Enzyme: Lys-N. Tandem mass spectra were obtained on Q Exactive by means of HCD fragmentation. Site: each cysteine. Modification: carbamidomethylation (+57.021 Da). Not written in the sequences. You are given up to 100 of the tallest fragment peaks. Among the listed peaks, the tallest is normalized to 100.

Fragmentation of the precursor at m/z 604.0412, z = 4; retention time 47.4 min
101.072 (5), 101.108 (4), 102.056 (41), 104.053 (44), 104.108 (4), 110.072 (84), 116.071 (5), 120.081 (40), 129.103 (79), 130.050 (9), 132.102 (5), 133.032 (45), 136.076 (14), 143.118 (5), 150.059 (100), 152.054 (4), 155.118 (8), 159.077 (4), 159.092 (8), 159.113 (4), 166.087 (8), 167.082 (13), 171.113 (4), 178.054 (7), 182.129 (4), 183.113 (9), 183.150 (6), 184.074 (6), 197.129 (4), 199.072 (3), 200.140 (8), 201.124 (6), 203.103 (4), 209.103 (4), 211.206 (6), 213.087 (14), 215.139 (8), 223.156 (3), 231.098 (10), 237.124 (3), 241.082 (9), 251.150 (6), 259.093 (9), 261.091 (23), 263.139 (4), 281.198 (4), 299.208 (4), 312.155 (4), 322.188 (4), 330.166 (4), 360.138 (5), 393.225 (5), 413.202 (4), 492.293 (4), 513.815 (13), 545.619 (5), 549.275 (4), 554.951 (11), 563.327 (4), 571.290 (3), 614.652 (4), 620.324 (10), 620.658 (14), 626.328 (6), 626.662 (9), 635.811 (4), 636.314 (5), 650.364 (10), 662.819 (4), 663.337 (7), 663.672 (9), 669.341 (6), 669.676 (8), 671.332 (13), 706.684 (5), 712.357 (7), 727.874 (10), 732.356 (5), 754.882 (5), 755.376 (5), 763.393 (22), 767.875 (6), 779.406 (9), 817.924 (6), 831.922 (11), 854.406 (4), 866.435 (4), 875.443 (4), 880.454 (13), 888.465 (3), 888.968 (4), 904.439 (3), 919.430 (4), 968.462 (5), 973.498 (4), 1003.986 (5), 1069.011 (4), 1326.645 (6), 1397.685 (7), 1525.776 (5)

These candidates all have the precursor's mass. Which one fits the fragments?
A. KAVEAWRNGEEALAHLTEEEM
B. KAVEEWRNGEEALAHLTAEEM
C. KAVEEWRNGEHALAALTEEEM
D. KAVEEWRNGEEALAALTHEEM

Answer: A
Matched b and y ion counts: 16 for A, 6 for B, 10 for C and 6 for D.

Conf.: 0.99
Annotation:
150.059: y(1)
200.140: b(2)
299.208: b(3)
571.290: b(10)(2+)
635.811: b(11)(2+)
671.332: b(12)(2+)
727.874: b(13)(2+)
1525.776: b(14)
763.393: b(14)(2+)
831.922: b(15)(2+)
554.951: b(15)(3+)
888.465: b(16)(2+)
626.328: b(17)(3+)
669.341: b(18)(3+)
712.357: b(19)(3+)
755.376: b(20)(3+)
261.091: y(2)-18
182.129: b(2)-18
183.113: b(2)-17
281.198: b(3)-18
662.819: b(12)-17(2+)
754.882: b(14)-17(2+)
101.108: a(1)
322.188: internal LAH
360.138: internal TEE
393.225: internal ALAH
102.056: imm(E)
104.053: imm(M)
110.072: imm(H)
159.092: imm(W)
626.662: b(17)(3+) isotope
636.314: b(11)(2+) isotope
669.676: b(18)(3+) isotope
888.968: b(16)(2+) isotope